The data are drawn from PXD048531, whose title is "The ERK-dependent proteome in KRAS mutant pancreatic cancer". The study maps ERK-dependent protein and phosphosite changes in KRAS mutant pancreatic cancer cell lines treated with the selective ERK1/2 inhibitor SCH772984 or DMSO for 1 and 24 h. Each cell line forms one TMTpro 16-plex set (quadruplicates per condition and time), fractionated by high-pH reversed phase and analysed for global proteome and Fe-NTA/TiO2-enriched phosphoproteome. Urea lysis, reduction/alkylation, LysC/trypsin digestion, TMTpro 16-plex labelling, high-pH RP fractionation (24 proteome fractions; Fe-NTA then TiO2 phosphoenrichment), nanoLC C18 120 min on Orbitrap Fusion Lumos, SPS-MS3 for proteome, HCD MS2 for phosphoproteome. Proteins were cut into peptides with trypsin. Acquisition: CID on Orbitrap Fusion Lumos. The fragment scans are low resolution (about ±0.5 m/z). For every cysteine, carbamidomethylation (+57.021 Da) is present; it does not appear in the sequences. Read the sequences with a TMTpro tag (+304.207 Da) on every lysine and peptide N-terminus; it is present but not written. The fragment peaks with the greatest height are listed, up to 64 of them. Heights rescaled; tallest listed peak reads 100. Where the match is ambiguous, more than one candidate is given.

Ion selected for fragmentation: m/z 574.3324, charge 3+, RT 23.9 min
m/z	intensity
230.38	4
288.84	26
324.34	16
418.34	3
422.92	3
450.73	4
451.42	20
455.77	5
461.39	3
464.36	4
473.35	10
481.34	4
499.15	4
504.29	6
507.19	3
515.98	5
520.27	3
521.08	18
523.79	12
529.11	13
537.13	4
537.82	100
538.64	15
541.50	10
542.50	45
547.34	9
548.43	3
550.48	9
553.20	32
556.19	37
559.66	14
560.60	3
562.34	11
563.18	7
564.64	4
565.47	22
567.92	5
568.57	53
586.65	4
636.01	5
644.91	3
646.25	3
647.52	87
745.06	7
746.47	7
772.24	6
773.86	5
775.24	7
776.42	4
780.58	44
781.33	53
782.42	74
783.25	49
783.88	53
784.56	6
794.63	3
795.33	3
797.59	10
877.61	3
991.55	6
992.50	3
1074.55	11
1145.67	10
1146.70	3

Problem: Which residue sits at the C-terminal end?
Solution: The residue is lysine (K).

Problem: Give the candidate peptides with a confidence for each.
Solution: RDPGNTEPVK, confident

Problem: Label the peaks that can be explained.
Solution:
- 537.82: b7^2
- 647.52: y3
- 568.57: precursor-18^3
- 288.84: b2^2
- 451.42: y1
- 324.34: y3^2
- 529.11: b7-18^2
- 1074.55: b7
- 473.35: b6^2
- 1145.67: y8
- 550.48: y2
- 991.55: y6
- 636.01: b9^2
- 1146.70: y8 iso1
- 461.39: b1
- 992.50: y6 iso1
- 877.61: y5
- 422.92: b5^2

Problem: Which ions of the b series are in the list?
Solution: b1, b2, b5, b6, b7 and b9.